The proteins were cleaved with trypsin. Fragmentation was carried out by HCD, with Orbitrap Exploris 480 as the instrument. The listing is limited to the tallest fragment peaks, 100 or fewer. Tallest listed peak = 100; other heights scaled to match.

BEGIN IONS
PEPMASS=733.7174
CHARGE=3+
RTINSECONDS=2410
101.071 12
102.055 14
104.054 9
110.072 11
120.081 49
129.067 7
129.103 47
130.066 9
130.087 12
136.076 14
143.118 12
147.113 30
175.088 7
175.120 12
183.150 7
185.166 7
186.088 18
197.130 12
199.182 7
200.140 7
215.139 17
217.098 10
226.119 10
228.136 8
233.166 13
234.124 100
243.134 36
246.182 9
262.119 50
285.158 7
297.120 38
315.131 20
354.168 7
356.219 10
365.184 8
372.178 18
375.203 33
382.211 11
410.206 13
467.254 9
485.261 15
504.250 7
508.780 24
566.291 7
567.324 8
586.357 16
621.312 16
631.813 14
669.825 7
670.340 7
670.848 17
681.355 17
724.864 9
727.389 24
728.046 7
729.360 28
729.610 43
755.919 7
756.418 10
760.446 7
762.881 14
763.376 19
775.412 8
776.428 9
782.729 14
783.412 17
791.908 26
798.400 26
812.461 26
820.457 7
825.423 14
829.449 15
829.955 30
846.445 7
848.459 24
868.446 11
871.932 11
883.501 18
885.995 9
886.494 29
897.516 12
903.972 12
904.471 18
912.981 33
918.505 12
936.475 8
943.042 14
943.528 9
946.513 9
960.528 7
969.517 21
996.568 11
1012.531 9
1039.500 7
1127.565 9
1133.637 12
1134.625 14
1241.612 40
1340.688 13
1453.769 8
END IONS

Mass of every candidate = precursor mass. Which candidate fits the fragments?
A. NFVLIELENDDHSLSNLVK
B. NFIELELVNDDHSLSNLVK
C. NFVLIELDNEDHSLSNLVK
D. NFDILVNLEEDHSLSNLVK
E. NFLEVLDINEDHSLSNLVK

B
Tally of matched b and y ions: 10 for A, 18 for B, 7 for C, 7 for D and 11 for E.

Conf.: 99%
Fragment assignments: 234.12: a2 | 262.12: b2 | 120.08: immonium F | 129.10: y1-H2O | 1241.61: y11 | 375.20: b3 | 912.98: y16^2 | 147.11: y1 | 791.91: y14^2 | 848.46: y15^2 | 727.39: y13^2 | 969.52: y17^2 | 904.47: y16-NH3^2 | 372.18: internal-ELE | 670.85: y12^2 | 621.31: y11^2 | 485.26: internal-IELE | 102.06: immonium E | 1340.69: y12 | 130.09: y1-NH3 | 903.97: y16-H2O^2 | 897.52: y8 | 110.07: immonium H | 356.22: internal-IEL | 246.18: y2 | 1012.53: y9 | 1127.57: y10 | 1453.77: y13 | 504.25: b4 | 354.17: internal-ELE-H2O | 728.05: precursor-NH3^3